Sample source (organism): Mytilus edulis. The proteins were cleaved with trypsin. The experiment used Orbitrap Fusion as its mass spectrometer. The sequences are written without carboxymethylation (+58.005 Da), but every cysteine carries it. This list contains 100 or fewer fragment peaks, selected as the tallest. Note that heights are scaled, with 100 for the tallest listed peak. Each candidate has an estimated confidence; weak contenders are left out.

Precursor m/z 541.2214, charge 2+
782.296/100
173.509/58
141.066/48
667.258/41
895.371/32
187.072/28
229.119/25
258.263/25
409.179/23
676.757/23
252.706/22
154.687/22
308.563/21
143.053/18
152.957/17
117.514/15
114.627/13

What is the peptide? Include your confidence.
ADLDEETCK
Match probability: 0.99

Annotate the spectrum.
y6 782.296
y5 667.258
y7 895.371
b2 187.072
int DL 229.119
y3 409.179

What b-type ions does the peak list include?
b2.

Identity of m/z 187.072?
At m/z 187.072 the ion is b2, which denotes the first 2 residues (AD), charge 1+.

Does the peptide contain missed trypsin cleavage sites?
Zero.